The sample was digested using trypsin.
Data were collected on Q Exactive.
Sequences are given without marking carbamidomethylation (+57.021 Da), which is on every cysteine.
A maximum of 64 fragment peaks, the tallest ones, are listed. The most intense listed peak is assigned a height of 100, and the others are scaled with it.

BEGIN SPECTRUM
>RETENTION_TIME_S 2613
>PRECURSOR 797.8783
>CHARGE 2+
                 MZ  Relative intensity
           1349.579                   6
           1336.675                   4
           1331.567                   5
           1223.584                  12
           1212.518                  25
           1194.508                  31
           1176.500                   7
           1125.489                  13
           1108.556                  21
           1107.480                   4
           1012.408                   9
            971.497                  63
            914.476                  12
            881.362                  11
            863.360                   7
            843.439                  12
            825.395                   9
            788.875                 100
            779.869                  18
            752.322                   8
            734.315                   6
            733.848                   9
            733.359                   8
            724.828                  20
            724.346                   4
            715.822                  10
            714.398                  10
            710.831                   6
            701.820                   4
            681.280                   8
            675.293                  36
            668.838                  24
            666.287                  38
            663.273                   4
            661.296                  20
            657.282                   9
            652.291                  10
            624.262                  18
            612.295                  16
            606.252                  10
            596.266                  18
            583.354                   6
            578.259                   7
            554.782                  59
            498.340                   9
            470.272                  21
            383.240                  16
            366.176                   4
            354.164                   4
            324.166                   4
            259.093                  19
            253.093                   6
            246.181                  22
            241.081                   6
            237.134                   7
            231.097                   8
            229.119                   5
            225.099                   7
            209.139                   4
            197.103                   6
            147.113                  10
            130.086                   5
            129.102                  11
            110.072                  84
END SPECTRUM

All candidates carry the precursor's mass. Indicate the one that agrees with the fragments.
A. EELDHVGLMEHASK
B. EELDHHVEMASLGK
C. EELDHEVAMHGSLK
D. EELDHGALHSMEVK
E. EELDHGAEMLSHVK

Answer: E

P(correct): 99%
Marked peaks: y1 at 147.113; y2 at 246.181; y3 at 383.240; y4 at 470.272; y5 at 583.354; y6 at 714.398; y7 at 843.439; y8 at 914.476; y9 at 971.497; y10 at 1108.556; y10(2+) at 554.782; y11 at 1223.584; y11(2+) at 612.295; y12 at 1336.675; y12(2+) at 668.838; y13(2+) at 733.359; b2 at 259.093; b5 at 624.262; b6 at 681.280; b7 at 752.322; b8 at 881.362; b9 at 1012.408; b10 at 1125.489; b11 at 1212.518; b12 at 1349.579; b12(2+) at 675.293; b13(2+) at 724.828; y1-H2O at 129.102; y1-NH3 at 130.086; b2-H2O at 241.081; b3-H2O at 354.164; b5-H2O at 606.252; b6-H2O at 663.273; b7-H2O at 734.315; b8-H2O at 863.360; b10-H2O at 1107.480; b11-H2O at 1194.508; b12-H2O at 1331.567; b12-H2O(2+) at 666.287; b13-H2O(2+) at 715.822; a2 at 231.097; a5 at 596.266; prec-H2O(2+) at 788.875; internal SH-CO at 197.103; internal HV-CO at 209.139; internal SH at 225.099; internal LD at 229.119; internal HV at 237.134; internal DH at 253.093; internal SHV at 324.166; internal LDH at 366.176; imm. H at 110.072